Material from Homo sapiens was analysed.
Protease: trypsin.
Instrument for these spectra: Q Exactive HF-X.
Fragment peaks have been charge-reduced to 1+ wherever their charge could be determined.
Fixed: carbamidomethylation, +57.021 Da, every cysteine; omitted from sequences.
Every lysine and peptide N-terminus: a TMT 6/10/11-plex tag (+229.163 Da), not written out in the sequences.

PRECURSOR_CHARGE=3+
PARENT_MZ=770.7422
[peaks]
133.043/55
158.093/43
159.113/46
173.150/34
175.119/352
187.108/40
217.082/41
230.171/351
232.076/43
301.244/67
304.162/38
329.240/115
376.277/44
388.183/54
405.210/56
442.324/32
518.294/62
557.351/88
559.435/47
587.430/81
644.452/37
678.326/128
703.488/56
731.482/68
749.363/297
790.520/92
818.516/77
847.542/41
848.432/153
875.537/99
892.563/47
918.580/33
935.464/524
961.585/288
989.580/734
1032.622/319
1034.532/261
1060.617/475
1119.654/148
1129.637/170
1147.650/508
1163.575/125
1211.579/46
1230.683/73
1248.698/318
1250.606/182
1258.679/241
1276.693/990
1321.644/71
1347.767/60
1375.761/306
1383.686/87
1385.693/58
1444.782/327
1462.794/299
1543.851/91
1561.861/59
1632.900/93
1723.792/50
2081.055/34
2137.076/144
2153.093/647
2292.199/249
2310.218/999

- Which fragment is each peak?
  - y(1) +R, 175.12
- y(2) +E, 304.16
- y(3) +T, 405.21
- y(4) +L, 518.29
- y(5) +C, 678.33
- y(6) +A, 749.36
- y(7) +V, 848.43
- y(8) +S, 935.46
- y(9) +V, 1034.53
- y(10) +E, 1163.58
- y(11) +S, 1250.61
- y(12) +A, 1321.64
- y(17), 1723.79
- b(1) +K, 587.43
- b(2) +G, 644.45
- b(3) +S, 731.48
- b(4) +S, 818.52
- b(5) +G, 875.54
- b(6) +N, 989.58
- b(7) +A, 1060.62
- b(8) +S, 1147.65
- b(9) +E, 1276.69
- b(10) +V, 1375.76
- b(11) +S, 1462.79
- b(12) +V, 1561.86
- b(13) +A, 1632.90
- y(1)-NH3, 158.09
- y(3)-NH3, 388.18
- b(8)-H2O, 1129.64
- b(9)-H2O, 1258.68
- b(11)-H2O, 1444.78
- b(12)-H2O, 1543.85
- a(1), 559.44
- a(3), 703.49
- a(4), 790.52
- a(5), 847.54
- a(6), 961.59
- a(7), 1032.62
- a(8), 1119.65
- a(9), 1248.70
- a(10), 1347.77
- p, 2310.22
- VS-CO internal, 159.11
- VS internal, 187.11
- SE internal, 217.08
- AC internal, 232.08
- imm. C(cam), 133.04
- tag ion, 230.17

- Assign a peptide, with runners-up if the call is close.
  KGSSGNASEVSVACLTER
ID confidence: 0.99

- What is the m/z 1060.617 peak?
  mz=1060.617; ion=b(7); description=the first 7 residues (KGSSGNA), charge 1+

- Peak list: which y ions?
  y1, y2, y3, y4, y5, y6, y7, y8, y9, y10, y11, y12 and y17.